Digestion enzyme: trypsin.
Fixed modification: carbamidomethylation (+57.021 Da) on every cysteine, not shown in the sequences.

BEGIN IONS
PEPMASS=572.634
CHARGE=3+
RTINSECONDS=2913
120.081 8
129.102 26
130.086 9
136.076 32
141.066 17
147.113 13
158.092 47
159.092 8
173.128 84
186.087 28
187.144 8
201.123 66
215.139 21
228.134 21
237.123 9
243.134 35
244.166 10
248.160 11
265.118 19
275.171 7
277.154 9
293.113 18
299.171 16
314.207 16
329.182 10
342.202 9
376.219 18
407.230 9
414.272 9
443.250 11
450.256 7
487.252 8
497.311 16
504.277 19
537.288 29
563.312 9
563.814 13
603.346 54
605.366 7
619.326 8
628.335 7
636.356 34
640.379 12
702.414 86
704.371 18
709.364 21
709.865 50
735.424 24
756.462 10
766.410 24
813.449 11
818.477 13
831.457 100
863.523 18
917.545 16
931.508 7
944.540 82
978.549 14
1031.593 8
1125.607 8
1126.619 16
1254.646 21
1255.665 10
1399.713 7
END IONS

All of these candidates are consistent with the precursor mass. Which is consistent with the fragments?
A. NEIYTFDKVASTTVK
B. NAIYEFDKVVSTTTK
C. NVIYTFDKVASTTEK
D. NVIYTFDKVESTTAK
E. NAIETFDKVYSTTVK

Chosen: B (NAIYEFDKVVSTTTK). Matches among the b and y ions: 1 for A, 14 for B, 1 for C, 1 for D and 4 for E.

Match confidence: near certain
Assignments:
147.113  y1
248.160  y2
450.256  y4
537.288  y5
636.356  y6
735.424  y7
863.523  y8
978.549  y9
1125.607  y10
563.312  y10 2+
1254.646  y11
709.364  y12 2+
186.087  b2
299.171  b3
129.102  y1-H2O
130.086  y1-NH3
619.326  y6-NH3
1399.713  y12-H2O
158.092  a2
414.272  internal KVVS
120.081  immonium F
136.076  immonium Y